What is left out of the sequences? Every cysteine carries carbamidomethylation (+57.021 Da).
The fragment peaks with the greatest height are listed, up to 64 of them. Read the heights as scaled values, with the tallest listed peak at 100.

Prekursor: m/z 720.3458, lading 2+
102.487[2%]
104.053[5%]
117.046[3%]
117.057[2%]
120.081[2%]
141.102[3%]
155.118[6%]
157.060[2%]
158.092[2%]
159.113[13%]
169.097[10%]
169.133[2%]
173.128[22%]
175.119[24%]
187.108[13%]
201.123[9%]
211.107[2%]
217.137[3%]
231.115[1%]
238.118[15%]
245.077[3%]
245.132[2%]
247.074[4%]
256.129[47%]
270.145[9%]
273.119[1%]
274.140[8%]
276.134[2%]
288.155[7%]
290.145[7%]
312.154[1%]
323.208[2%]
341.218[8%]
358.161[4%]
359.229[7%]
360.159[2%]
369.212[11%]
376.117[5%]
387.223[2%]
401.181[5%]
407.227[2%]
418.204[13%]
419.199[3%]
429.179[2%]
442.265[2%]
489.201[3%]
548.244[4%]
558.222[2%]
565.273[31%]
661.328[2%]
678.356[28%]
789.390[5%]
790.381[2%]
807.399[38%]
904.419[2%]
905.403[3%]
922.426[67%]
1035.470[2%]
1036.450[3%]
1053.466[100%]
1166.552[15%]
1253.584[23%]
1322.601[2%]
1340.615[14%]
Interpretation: VSSIMDELFQDR
ID confidence: 99%
PTMs: none; Share of listed intensity explained: 90%; Cleavages seen: 11 of 11; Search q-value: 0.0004; Neutral mass: 1438.677 Da; Stretches of unproven order: none
Explained peaks:
104.053: immonium M
120.081: immonium F
158.092: y1-NH3
159.113: a2
169.097: b2-H2O
173.128: SI-CO internal
175.119: y1
187.108: b2
201.123: SI internal
217.137: IM-CO internal
245.077: DE internal
245.132: IM internal
247.074: MD internal
256.129: b3-H2O
270.145: SSI-H2O internal
273.119: y2-NH3
274.140: b3
276.134: FQ internal
288.155: SSI internal
290.145: y2
358.161: DEL internal
359.229: a4
360.159: IMD internal
369.212: b4-H2O
376.117: MDE internal
387.223: b4
401.181: y3-NH3
418.204: y3
489.201: IMDE internal
548.244: y4-NH3
565.273: y4
661.328: y5-NH3
678.356: y5
789.390: y6-H2O
807.399: y6
904.419: y7-H2O
905.403: y7-NH3
922.426: y7
1053.466: y8
1166.552: y9
1253.584: y10
1322.601: y11-H2O
1340.615: y11

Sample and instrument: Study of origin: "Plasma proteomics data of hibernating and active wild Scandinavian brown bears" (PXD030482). Sample organism: Ursus arctos arctos. The peptides come from proteins digested with trypsin. Instrument = Q Exactive HF; fragmentation = HCD.